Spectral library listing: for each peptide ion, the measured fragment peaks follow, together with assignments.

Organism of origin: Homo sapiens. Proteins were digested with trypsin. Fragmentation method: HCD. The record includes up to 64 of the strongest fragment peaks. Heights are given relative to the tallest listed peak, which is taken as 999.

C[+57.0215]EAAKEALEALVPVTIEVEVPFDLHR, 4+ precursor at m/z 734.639
129.1022	284	?
136.0755	107	?
147.1127	115	?
159.0913	123	?
169.1331	140	int(VP-CO)
175.1192	268	y1
197.1286	248	int(VP)
205.0352	219	?
215.1386	133	int(TI)
217.0825	99	?
229.1176	136	int(EV)
245.0768	111	?
254.1496	108	?
276.1704	167	?
280.1658	183	int(PVT-H2O)
290.0808	114	b2
290.1245	194	?
298.1761	298	int(PVT)
318.1195	318	?
344.1818	97	y5^2
361.1174	111	b3
392.7092	306	y6^2
393.2489	90	?
411.2605	84	int(PVTI)
425.2605	221	y3
428.7061	99	?
432.1539	84	b4
473.2352	85	int(EVPF)
501.7289	140	b9^2
522.2883	106	?
523.2529	139	y4-NH3
537.2491	548	b10^2
540.3054	227	int(PVTIE)
557.2360	90	?
593.7905	154	b11^2
639.3672	217	int(PVTIEV)
666.0493	98	?
713.3830	104	?
716.3774	110	?
729.3998	123	?
747.4109	92	?
760.3238	120	b7
768.4089	123	y13-H2O^2
784.4105	999	y6
790.8887	105	?
821.4581	94	?
877.4929	142	?
883.4772	434	y7
933.5127	169	?
942.0272	386	?
978.4366	74	?
998.5679	159	?
1002.4454	87	b9
1012.5202	377	y8
1073.4958	291	b10
1111.5886	320	y9
1143.9941	78	?
1164.5922	84	?
1186.5685	107	b11
1240.6215	306	y10
1285.6465	127	b12
1353.7098	102	y11
1454.7556	112	y12
1790.8215	88	?
Confidence: high

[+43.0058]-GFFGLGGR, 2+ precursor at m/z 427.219
103.0546	13	?
112.0872	11	imm(R-NH3)
120.0810	999	imm(F)
123.1171	51	?
129.1025	12	?
130.0652	64	?
136.0760	11	?
143.0942	20	?
147.1131	11	?
158.0926	11	y1-NH3
168.1385	35	?
170.0604	29	?
171.0679	34	?
175.1190	35	y1
177.1022	88	int(FG-CO)
203.1278	22	?
205.0973	51	int(FG)
217.1364	13	?
220.1084	27	a2
233.1650	34	?
248.1029	181	b2
267.1493	41	?
272.1351	21	y3-NH3
284.1847	11	?
289.1620	135	y3
395.1723	30	b3
396.7104	22	?
397.1947	50	?
402.2460	91	y4
404.6735	35	?
409.6788	24	?
459.2675	499	y5
480.1174	13	?
525.2687	12	?
606.3361	327	y6
653.3237	11	?
685.3884	13	?
Confidence: high

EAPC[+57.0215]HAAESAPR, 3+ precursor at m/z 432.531
110.0711	153	imm(H)
115.0862	80	?
129.1023	202	?
130.0862	76	?
143.1179	203	?
145.0974	118	?
147.1131	134	?
155.0815	477	?
171.1127	74	?
173.0921	474	a2
173.1284	999	?
175.1190	256	y1
183.0763	105	b2-H2O
187.1078	209	?
198.0781	87	?
200.1392	68	?
201.0868	79	b2
201.1233	514	?
203.1210	68	?
204.1343	105	?
209.1030	89	?
230.0954	135	?
233.5970	86	?
255.1453	277	y2-NH3
258.0908	198	?
269.1149	72	?
272.1717	334	y2
275.1713	95	?
281.0705	81	?
298.0964	168	?
307.1435	86	?
343.2085	132	y3
376.2189	328	?
395.1494	295	int(PC[+57.0215]H)
397.1255	111	?
418.1744	66	?
419.7116	230	y8^2
430.2404	562	y4
459.2138	95	?
466.1850	179	int(APC[+57.0215]H)
475.2870	154	?
476.2457	145	?
491.2114	70	y9-NH3^2
499.7260	168	y9^2
537.2220	102	int(PC[+57.0215]HAA)
541.2721	151	y5-H2O
548.2539	112	y10^2
551.2230	98	?
559.2835	304	y5
565.2379	99	?
577.2163	73	b5-H2O
606.3267	125	?
630.3195	381	y6
636.2733	222	?
648.2550	113	b6-H2O
650.2930	215	?
662.3102	754	?
683.3431	67	y7-H2O
692.3536	103	?
694.2693	175	?
701.3580	564	y7
765.3635	174	?
838.4138	211	y8
998.4379	68	y9
Confidence: high